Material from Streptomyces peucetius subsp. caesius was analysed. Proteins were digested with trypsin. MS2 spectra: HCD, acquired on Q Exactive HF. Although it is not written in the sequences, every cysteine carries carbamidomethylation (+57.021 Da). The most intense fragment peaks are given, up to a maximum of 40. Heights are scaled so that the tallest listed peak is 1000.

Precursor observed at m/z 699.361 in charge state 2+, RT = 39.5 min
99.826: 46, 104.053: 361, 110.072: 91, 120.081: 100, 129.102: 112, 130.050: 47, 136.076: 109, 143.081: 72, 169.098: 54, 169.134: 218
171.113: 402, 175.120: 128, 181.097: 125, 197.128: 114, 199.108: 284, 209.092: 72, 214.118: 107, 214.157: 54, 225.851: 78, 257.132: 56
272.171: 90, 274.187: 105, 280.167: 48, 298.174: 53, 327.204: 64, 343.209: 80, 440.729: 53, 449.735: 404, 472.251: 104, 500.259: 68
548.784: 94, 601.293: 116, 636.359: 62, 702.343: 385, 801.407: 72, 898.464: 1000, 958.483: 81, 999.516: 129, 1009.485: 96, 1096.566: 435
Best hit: LGMPTPVTEEAPR [almost certain]
Monoisotopic mass: 1396.7021 Da | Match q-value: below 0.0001 | Protein match: cytochrome-c oxidase (coxB, A0ABY6I3Y4) | Species: Streptomyces peucetius | Neutral mass: 1396.707 Da | Order not shown by the fragments: L1-G2
What each peak is: immonium M at 104.053, int AP at 169.098, int PV-CO at 169.134, b2 at 171.113, y1 at 175.120, int PT-H2O at 181.097, int PV at 197.128, int PT at 199.108, y2 at 272.171, int TPV-H2O at 280.167, int TPV at 298.174, y3 at 343.209, y8-H2O 2+ at 440.729, y8 2+ at 449.735, y4 at 472.251, b5 at 500.259, y10 2+ at 548.784, y5 at 601.293, y6 at 702.343, y7 at 801.407, y8 at 898.464, y9 at 999.516, y10 at 1096.566